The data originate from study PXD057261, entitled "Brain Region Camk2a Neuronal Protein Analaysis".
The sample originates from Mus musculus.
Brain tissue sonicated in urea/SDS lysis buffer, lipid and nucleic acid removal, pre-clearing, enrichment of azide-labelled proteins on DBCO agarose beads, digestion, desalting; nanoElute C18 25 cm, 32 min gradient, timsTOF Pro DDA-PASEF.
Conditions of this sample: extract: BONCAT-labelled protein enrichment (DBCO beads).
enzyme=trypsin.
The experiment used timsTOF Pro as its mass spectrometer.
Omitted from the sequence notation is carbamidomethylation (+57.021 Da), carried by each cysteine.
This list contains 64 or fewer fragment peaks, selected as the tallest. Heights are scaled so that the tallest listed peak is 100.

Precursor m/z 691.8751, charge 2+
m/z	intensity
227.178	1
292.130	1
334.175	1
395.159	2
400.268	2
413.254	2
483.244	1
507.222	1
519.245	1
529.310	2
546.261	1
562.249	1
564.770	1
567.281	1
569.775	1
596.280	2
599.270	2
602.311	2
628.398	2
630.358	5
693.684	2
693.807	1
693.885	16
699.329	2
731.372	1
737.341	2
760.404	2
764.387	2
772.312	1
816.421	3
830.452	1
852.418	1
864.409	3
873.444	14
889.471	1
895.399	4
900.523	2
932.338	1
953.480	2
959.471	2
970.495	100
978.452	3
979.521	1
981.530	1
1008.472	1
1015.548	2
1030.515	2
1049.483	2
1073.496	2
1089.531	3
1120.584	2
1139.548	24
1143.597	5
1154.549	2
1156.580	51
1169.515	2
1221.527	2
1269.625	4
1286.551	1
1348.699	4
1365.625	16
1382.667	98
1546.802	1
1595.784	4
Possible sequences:
1) IIWPGGETEKPR [0.99]
Chemical formula: C63H99N17O18 | Share of listed intensity explained: 48% | Bond coverage: 7 of 11 | Taxon: Mus musculus | Neutral mass: 1381.736 Da
Peaks accounted for:
| m/z | ion |
|---|---|
| 400.268 | y3 +KPR |
| 529.310 | y4 +E |
| 630.358 | y5 +T |
| 816.421 | y7 +GE |
| 873.444 | y8 +G |
| 970.495 | y9 +P |
| 1156.580 | y10 +W |
| 227.178 | b2 +II |
| 413.254 | b3 +W |
| 953.480 | y9-NH3 |
| 1139.548 | y10-NH3 |